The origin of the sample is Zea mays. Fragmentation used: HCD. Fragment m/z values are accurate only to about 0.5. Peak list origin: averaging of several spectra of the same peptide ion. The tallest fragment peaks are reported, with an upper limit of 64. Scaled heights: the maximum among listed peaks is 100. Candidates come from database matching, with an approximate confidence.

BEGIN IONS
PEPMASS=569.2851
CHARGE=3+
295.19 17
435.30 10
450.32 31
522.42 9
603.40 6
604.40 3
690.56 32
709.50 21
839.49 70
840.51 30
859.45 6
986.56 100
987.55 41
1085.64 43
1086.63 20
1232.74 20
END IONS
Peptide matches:
1) APSAFFVFMEEFRK | 90%
Theoretical neutral mass: 1704.8334 Da; Bonds covered: 6 of 13; Source protein: DNA-binding protein MNB1B (MNB1B, P27347)
Matched peaks: 450.32 [y(3)]; 839.49 [y(6)]; 986.56 [y(7)]; 1085.64 [y(8)]; 1232.74 [y(9)]; 690.56 [y(10)++]; 603.40 [b(6)-H2O]; 604.40 [b(6)-H2O M+1]; 840.51 [y(6) M+1]; 987.55 [y(7) M+1]; 1086.63 [y(8) M+1]